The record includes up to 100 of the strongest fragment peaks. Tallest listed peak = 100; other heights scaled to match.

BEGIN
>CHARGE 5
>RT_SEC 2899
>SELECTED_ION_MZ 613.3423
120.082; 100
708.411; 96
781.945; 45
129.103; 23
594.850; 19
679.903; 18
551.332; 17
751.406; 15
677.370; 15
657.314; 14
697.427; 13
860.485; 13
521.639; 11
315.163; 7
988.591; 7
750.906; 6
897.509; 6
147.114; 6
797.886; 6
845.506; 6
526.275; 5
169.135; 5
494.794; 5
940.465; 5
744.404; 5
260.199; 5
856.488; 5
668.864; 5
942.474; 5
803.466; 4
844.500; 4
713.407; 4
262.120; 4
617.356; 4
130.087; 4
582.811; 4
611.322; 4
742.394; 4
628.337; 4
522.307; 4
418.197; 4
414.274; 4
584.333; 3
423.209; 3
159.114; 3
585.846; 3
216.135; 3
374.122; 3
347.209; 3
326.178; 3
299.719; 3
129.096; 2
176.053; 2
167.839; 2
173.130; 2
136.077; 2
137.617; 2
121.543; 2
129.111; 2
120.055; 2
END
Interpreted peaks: 120.08 is immonium F; 129.10 is y1-H2O; 130.09 is y1-NH3; 136.08 is immonium Y; 147.11 is y1; 216.14 is int. SK; 260.20 is y2; 262.12 is int. FGG; 374.12 is int. DEE; 414.27 is int. SVKV; 423.21 is int. KYM; 494.79 is y8^2; 521.64 is y14^3; 526.28 is b4; 551.33 is y9^2; 585.85 is y10-H2O^2; 594.85 is y10^2; 617.36 is y5; 657.31 is b5; 668.86 is b12-NH3^2; 677.37 is b12^2; 679.90 is y12^2; 708.41 is y13^2; 742.39 is b13-NH3^2; 750.91 is b13^2; 781.95 is y14^2; 860.49 is y7; 940.47 is b8; 988.59 is y8
Putative peptide: FSKYMPSVKVSVFFGGLSIKKDEEVLK
Conf.: secure, 99%
PTMs: none
Chemical formula: C144H228N32O39S
Bonds covered: 14 of 26
Source protein: ATP-dependent RNA helicase DDX39A (DDX39A, O00148)
Residues: 135-161
Order not shown by the fragments: F1-Y4, P6-V8, K9-V12, G16-L17, K21-D22, E23-V25

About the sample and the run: Species sampled: Homo sapiens. The peptides come from proteins digested with trypsin. The experiment used HCD for fragmentation.